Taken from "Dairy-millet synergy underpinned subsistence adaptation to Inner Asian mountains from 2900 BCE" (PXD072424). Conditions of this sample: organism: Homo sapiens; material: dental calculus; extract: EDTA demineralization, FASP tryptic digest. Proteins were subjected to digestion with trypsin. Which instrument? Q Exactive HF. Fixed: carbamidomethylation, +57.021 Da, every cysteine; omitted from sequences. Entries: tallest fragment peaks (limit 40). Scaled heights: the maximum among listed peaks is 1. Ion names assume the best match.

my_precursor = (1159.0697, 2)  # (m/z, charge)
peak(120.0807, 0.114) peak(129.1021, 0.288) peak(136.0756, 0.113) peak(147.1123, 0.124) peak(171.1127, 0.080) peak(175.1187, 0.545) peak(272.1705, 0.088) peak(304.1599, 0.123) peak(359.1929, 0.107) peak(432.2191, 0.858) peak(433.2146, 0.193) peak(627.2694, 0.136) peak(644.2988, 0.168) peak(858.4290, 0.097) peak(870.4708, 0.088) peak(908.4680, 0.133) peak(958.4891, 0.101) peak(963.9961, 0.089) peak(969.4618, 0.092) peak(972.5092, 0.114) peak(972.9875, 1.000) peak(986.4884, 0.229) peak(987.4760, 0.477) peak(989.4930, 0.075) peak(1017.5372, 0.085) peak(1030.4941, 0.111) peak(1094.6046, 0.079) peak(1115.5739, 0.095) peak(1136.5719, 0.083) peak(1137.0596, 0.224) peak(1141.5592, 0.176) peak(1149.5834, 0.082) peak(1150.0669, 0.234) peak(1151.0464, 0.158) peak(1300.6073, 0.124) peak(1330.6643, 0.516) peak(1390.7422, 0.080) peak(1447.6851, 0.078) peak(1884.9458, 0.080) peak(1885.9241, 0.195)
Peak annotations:
m/z 175.1187: y(1)
m/z 304.1599: y(2)
m/z 432.2191: y(3)
m/z 644.2988: y(5)
m/z 858.4290: y(7)
m/z 987.4760: y(8)
m/z 1300.6073: y(11)
m/z 1447.6851: y(12)
m/z 908.4680: y(15)^2+
m/z 972.9875: y(16)^2+
m/z 1030.4941: y(17)^2+
m/z 171.1127: b(2)
m/z 870.4708: b(8)
m/z 1017.5372: b(9)
m/z 1330.6643: b(12)
m/z 1885.9241: b(17)
m/z 627.2694: y(5)-NH3
m/z 969.4618: y(8)-H2O
m/z 963.9961: y(16)-H2O^2+
m/z 1150.0669: p-H2O^2+
m/z 120.0807: imm F
Putative peptide: AVSN[Deamidated]EIVRFPTDQ[Deamidated]LTPDQER
Estimated probability: 99%
PTMs: deamidation on N4 and deamidation on Q13 | Elemental formula: C99H157N27O37 | Error: +0.6 ppm | Share of listed intensity explained: 68% | Measured neutral mass: 2316.125 Da